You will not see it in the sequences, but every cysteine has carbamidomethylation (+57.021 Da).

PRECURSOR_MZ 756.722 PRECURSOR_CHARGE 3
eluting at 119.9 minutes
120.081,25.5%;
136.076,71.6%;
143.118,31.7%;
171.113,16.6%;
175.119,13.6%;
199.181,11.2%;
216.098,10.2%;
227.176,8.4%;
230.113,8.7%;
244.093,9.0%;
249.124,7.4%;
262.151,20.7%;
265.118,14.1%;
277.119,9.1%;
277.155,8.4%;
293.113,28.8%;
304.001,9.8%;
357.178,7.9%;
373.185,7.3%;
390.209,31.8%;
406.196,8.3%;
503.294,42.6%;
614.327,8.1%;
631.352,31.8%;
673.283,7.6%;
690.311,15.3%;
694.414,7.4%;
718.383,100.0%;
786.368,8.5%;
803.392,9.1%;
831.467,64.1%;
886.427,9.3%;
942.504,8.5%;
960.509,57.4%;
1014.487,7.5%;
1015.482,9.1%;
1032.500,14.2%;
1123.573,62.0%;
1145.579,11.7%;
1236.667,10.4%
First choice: AVFENELTQIYELSQIQSR (99%)
PTMs: none; Formula: C100H158N26O34; Matched intensity: 96%; Neutral mass: 2267.144 Da
Matched peaks:
y6: 718.383
imm Y: 136.076
y7: 831.467
y9: 1123.573
y8: 960.509
y4: 503.294
y5: 631.352
y3: 390.209
a2: 143.118
int. YE: 293.113
imm F: 120.081
y2: 262.151
b2: 171.113
b6: 690.311
b9: 1032.500
int. YE-CO: 265.118
y1: 175.119
b10: 1145.579
y10: 1236.667
int. SQ: 216.098
b8-H2O: 886.427
b9-NH3: 1015.482
b7: 803.392
int. FE: 277.119
int. EN: 244.093
int. TQ: 230.113
b7-NH3: 786.368
y8-H2O: 942.504
int. IY: 277.155
int. IYE: 406.196
y5-NH3: 614.327
int. NEL: 357.178
b6-NH3: 673.283
b9-H2O: 1014.487
int. FE-CO: 249.124
y3-NH3: 373.185

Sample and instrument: This sample is of Helicobacter cinaedi CCUG 18818 = ATCC BAA-847 origin. Experimental condition: strain: ATCC BAA-847. The protease used was trypsin. Instrument | Q Exactive HF.